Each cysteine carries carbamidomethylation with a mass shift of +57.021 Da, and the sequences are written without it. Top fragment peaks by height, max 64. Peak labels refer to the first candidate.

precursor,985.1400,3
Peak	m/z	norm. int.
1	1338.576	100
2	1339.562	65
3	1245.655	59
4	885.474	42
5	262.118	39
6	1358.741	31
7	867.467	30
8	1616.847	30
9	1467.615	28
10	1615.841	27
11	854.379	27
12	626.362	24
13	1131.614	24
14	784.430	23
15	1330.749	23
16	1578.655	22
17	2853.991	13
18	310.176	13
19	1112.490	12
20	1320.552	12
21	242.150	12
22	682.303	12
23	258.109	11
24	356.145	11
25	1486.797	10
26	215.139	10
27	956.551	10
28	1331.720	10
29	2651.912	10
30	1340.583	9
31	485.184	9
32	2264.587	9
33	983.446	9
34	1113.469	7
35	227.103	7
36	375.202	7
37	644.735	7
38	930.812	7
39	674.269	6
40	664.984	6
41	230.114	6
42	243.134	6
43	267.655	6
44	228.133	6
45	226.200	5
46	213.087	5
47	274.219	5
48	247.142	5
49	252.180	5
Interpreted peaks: internal-EP (227.103); internal-NI (228.133); internal-QE-CO (230.114); internal-IQ (242.150); internal-VF (247.142); b2-H2O (252.180); internal-QE (258.109); internal-FN (262.118); y2 (310.176); internal-EPE (356.145); internal-FNI (375.202); internal-EPEE (485.184); b6 (626.362); y5 (682.303); b8 (784.430); y7 (854.379); b9-H2O (867.467); b9 (885.474); b11 (1131.614); b12 (1245.655); y11-H2O (1320.552); a13 (1330.749); y11 (1338.576); b13 (1358.741); y12 (1467.615); b14 (1486.797); y13-NH3 (1578.655); b15 (1615.841); b15 isotope (1616.847)
Best candidate: RLLGADSATVFNIQEPEEETAN[Deamidated]QEYK (tentative) / RLLGADSATVFNIQEPEEETANQ[Deamidated]EYK (tentative)
Protein: Palladin (PALLD, Q8WX93)
Taxon: Homo sapiens
Precursor neutral mass: 2952.398 Da

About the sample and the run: The sample originates from Homo sapiens. Conditions of this sample: material: eutopic endometrial stromal cells; clinical group: control (no endometriosis); method: SILAC spike-in standard, Q Exactive LC-MS/MS. The digesting enzyme was trypsin. Precursors were fragmented using HCD.